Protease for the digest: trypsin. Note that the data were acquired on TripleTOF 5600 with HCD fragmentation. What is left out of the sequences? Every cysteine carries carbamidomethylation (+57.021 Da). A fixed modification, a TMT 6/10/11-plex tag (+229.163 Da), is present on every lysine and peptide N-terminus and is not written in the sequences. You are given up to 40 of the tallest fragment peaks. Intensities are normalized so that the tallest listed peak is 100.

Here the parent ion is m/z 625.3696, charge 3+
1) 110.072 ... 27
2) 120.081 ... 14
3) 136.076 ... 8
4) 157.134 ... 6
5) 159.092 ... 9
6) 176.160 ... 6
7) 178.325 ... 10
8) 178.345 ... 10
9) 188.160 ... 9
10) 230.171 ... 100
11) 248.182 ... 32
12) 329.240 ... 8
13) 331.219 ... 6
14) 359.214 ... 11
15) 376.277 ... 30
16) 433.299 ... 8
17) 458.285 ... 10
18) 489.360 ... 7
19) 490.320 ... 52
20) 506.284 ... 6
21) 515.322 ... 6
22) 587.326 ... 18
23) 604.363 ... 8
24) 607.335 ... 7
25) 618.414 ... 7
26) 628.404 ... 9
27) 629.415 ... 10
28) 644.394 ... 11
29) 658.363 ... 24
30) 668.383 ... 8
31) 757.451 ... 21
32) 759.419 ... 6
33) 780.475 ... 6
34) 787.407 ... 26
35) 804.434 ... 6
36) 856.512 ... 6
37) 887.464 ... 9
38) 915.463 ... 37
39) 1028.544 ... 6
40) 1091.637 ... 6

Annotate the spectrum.
y1+ +K: 376.277
y2+ +L: 489.360
b1+ +V: 329.240
b2+ +W: 515.322
b3+ +L: 628.404
b4+ +E: 757.451
b5+ +V: 856.512
imm. W: 159.092
cleaved tag: 230.171

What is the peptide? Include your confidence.
VWLEVEPVGM[+15.9949]LK, 0.99

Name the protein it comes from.
Cell surface glycoprotein MUC18 (MCAM, P43121), residues 252 to 263.

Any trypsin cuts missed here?
Count: 0.